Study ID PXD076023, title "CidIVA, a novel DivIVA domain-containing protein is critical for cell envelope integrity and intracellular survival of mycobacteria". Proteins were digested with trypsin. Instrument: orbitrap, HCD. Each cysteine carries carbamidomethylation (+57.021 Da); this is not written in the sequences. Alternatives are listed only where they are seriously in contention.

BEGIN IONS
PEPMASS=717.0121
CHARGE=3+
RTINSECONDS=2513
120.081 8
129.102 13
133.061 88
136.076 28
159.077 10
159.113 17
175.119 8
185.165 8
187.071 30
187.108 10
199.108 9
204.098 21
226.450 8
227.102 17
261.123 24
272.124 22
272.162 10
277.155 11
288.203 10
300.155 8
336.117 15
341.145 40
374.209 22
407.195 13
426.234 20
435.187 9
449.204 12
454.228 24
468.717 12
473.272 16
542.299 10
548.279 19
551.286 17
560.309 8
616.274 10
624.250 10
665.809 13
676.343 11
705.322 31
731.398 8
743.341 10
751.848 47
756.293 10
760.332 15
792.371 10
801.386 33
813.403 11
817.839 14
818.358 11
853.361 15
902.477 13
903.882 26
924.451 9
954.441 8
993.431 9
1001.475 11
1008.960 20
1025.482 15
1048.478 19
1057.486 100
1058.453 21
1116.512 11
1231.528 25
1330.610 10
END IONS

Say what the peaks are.
mz,ion
129.102,a2
136.076,immonium Y
175.119,y1
272.124,b3
272.162,int(VAT)
288.203,y2
336.117,int(GDY)
407.195,a4
435.187,b4
449.204,int(GDYL)
548.279,b5
616.274,y10(2+)
665.809,y11(2+)
676.343,y5
743.341,y13-NH3(2+)
751.848,y13(2+)
792.371,b15-H2O(2+)
801.386,b15(2+)
813.403,y6
1001.475,y8
1025.482,y18(2+)
1116.512,y9
1231.528,y10
1330.610,y11

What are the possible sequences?
1. VGDYLVATVDDSTHQMEIR 99%